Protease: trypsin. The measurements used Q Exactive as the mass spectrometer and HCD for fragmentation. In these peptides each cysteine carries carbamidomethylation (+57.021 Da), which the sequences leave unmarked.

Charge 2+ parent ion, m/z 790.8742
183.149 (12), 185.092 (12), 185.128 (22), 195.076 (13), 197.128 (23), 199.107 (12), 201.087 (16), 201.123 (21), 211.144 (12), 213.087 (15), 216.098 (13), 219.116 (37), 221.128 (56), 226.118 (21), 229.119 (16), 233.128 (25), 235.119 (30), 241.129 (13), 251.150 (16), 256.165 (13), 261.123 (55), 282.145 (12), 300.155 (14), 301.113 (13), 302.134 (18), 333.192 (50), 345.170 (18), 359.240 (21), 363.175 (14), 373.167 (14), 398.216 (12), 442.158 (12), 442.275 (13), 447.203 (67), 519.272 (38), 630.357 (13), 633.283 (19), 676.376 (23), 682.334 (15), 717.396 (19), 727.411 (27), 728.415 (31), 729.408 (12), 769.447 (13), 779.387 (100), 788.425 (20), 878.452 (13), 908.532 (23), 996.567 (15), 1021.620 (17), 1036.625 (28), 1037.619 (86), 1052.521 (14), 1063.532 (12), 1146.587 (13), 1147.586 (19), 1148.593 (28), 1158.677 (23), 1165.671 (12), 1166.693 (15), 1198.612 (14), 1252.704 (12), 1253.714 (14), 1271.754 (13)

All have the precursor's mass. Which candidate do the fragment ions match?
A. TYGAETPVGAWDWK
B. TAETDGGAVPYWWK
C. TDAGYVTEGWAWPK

Pick B, TAETDGGAVPYWWK. For the b and y ions, the match counts are 1 for A, 7 for B and 0 for C.

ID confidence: secure
Fragment matches: b3 302.134; y2 333.192; y3 519.272; y4 682.334; y5 779.387; y6 878.452; y9 1063.532